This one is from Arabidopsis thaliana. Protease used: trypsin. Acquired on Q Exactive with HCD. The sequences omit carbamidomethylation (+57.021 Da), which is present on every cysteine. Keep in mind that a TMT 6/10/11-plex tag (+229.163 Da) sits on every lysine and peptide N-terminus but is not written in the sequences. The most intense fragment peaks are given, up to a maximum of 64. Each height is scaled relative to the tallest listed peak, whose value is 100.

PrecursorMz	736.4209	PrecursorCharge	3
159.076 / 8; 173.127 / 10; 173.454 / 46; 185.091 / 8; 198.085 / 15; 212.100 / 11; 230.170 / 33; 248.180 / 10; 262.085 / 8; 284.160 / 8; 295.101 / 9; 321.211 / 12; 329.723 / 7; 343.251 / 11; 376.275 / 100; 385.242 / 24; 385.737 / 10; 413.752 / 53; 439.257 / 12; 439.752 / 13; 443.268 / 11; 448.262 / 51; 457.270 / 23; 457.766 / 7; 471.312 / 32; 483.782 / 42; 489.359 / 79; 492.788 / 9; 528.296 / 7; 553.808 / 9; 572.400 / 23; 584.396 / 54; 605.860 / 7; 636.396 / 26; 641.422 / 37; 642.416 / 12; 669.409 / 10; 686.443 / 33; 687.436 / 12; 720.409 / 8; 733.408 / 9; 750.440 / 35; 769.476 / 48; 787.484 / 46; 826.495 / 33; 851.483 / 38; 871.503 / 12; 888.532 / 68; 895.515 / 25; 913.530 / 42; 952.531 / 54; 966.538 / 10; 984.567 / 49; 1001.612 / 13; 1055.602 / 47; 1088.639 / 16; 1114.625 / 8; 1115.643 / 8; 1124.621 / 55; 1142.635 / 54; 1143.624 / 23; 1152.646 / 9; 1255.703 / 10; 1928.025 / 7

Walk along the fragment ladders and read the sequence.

Precursor: m/z 736.4209; charge: 3+; neutral mass: 2206.241 Da.

y ladder (C-terminus first), start = water + proton (19.018):
y1 376.275: +357.257 = K(+229.16)
y2 489.359: +113.084 = L/I
y3 636.396: +147.037 = M(+15.99)
y4 750.440: +114.044 = N
y5 851.483: +101.043 = T
y6 952.531: +101.048 = T
y8 1152.646: +200.115 = possibly L/I + S, or T + V (order not shown)
Delta mass, final y ion to intact peptide (MH+): 1054.60 = an unresolved gap

b series | from N-terminus | start H+ (1.007):
b1 343.251: +342.244 = L/I with the terminal +229.16
b2 471.312: +128.061 = Q
b3 584.396: +113.084 = L/I
b4 641.422: +57.026 = G
b5 769.476: +128.054 = Q
b6 826.495: +57.019 = G
b7 913.530: +87.035 = S
b8 984.567: +71.037 = A
b9 1055.602: +71.035 = A
b10 1142.635: +87.033 = S

The complement of y 952.531 lies 113.09 from b 1142.635: L/I

The assignment is IQLGQGSAASITTNM[Oxidation]LK, and calculation gives its mass as 2206.240 Da. Note that the steps do not separate L from I.

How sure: near certain
Peak labels: internal SA (159.076); cleaved tag (230.170); internal NM[Oxidation] (262.085); b(1)+ (343.251); y(1)+ (376.275); b(2)+ (471.312); y(2)+ (489.359); y(3)-CH4SO+ (572.400); b(3)+ (584.396); y(3)+ (636.396); b(4)+ (641.422); y(4)-CH4SO+ (686.443); y(4)-NH3+ (733.408); y(4)+ (750.440); b(5)+ (769.476); y(5)-CH4SO+ (787.484); b(6)+ (826.495); y(5)+ (851.483); y(6)-CH4SO+ (888.532); b(7)-H2O+ (895.515); b(7)+ (913.530); y(6)+ (952.531); b(8)+ (984.567); y(7)-CH4SO+ (1001.612); b(9)+ (1055.602); b(10)-H2O+ (1124.621); b(10)+ (1142.635); y(8)+ (1152.646)